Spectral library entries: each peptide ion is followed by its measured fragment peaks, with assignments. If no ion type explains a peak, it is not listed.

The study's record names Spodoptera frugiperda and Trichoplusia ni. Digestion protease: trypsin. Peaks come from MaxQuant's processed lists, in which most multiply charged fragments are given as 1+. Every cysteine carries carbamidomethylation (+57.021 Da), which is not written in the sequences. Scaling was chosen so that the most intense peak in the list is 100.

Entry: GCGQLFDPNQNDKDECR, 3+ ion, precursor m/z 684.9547
120.081 10 immonium F
175.119 10 y1
186.087 20 int. GQ
190.064 10 a2
212.103 10 int. PN
218.059 28 b2
275.080 5 b3
299.171 8 int. GQL
335.149 16 y2
340.161 5 int. PNQ
346.117 4 int. CGQ
464.193 13 y3
569.231 4 int. PNQND
579.218 9 y4
707.313 12 y5
822.339 6 y6
1047.417 10 y8-NH3
1064.442 8 y8
1161.457 7 y9-NH3
1178.485 15 y9
1258.511 25 y10-NH3
1275.537 100 y10
1373.539 4 y11-NH3
1390.563 12 y11
1537.631 7 y12
1650.717 5 y13
Conf.: 99%

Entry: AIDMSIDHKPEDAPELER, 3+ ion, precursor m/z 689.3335
110.071 31 immonium H
157.133 100 a2
173.128 5 int. SI-CO
175.119 18 y1
185.128 24 b2
201.123 9 int. SI
219.079 9 int. MS
225.098 5 int. DH-CO
229.118 19 int. ID
247.074 5 int. DM
253.093 13 int. DH
266.161 23 int. HK
300.155 28 b3
316.096 5 int. DMS-H2O
334.106 5 int. DMS
381.187 8 int. DHK
417.245 6 y3
643.340 20 y5
714.377 32 y6
829.401 9 y7
1055.499 80 y9
1183.595 17 y10
1320.652 14 y11
1435.681 5 y12
1635.793 9 y14
1766.830 6 y15
1863.839 6 y16-H2O
1881.859 22 y16
Conf.: 99%